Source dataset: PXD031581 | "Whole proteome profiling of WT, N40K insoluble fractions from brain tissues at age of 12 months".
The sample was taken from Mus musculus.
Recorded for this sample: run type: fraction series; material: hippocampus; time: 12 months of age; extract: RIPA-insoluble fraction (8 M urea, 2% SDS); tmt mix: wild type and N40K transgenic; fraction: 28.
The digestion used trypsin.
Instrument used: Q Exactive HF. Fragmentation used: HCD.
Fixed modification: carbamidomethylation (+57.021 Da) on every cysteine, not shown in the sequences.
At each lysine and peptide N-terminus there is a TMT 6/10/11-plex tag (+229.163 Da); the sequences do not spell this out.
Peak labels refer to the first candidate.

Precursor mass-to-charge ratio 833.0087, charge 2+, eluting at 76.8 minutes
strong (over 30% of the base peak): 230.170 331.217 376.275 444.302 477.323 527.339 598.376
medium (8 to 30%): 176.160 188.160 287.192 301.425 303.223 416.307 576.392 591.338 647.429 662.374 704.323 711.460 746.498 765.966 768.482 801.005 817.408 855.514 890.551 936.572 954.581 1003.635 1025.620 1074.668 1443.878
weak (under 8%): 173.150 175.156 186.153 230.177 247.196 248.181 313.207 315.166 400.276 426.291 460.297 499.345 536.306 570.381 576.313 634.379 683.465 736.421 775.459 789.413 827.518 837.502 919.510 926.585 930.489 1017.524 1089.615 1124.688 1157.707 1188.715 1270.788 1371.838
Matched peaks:
tag ion	230.170
y2	477.323
b1	331.217
y1	376.275
b4-CH4SO	598.376
b2	444.302
b3-CH4SO	527.339
y4	647.429
p-CH4SO++	801.005
y7	890.551
y3	576.392
a2	416.307
a1	303.223
b9-CH4SO	1025.620
b5-CH4SO	711.460
b7-CH4SO	855.514
b6-CH4SO	768.482
y8	1003.635
b3	591.338
y9	1074.668
y5	746.498
b4	662.374
b8-CH4SO	954.581
b10-CH4SO	1124.688
y10-CH4SO	1157.707
b7	919.510
a4	634.379
b2-H2O	426.291
int(GSVA)	315.166
y11-CH4SO	1270.788
b9	1089.615
y2-NH3	460.297
b5	775.459
Peptide: TLM[Oxidation]ALGSVAVTK - 0.99
Modified residues: oxidation on M3
Calculated monoisotopic mass: 1663.9948 Da
Backbone bonds with an ion: 10 of 11
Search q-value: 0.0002
Source protein: Transgelin-3 (Tagln3, Q9R1Q8)
Measured neutral mass: 1664.003 Da
Stretches of unproven order: G6-S7